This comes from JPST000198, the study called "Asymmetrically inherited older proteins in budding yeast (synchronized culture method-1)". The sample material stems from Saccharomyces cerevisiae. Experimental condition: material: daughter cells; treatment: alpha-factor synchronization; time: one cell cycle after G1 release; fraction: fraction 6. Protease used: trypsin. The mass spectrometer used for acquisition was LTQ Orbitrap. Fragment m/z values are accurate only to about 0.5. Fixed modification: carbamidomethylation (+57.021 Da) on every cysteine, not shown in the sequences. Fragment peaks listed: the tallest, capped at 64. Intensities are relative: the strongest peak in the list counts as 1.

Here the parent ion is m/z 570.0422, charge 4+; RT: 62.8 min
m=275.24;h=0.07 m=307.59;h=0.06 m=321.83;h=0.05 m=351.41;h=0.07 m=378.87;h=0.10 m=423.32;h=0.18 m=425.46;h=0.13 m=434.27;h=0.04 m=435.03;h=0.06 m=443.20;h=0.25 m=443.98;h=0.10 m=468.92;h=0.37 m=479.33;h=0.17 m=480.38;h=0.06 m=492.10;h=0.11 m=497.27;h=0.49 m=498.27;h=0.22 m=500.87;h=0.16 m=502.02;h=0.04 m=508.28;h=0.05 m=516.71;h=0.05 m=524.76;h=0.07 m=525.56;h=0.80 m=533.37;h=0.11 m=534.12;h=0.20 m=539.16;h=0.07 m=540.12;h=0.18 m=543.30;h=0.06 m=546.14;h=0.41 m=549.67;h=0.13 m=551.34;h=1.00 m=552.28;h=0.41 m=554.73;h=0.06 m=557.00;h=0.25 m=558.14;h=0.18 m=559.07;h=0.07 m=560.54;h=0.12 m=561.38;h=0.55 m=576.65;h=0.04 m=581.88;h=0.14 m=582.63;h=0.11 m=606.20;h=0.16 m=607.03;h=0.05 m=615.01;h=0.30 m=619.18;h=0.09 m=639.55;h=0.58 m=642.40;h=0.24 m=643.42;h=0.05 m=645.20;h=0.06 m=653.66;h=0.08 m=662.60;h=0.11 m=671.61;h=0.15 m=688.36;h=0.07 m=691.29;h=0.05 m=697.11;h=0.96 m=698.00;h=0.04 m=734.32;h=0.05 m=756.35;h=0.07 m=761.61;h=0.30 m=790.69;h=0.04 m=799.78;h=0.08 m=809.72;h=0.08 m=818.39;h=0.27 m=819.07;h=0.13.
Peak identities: 378.87 [b7^2], 423.32 [y3], 443.20 [b8^2], 468.92 [y7^2], 500.87 [b9^2], 525.56 [y8^2], 533.37 [y4-18 or b14^3], 543.30 [b5], 546.14 [y13^3], 551.34 [y4], 552.28 [y4+i], 581.88 [y9^2], 615.01 [b11^2], 619.18 [b16^3], 639.55 [y10^2], 642.40 [b6], 643.42 [b6+i], 671.61 [b12^2], 697.11 [y11^2], 756.35 [b7], 761.61 [y12^2], 818.39 [y13^2]
Possible identities:
  STRPTVNEDDLLKQEQFTR [99%]
Mods: none
Molecular formula: C96H157N29O35
Theoretical neutral mass: 2276.1397 Da
Precursor neutral mass: 2276.140 Da
Stretches of unproven order: S1-T5, K13-E15, F17-R19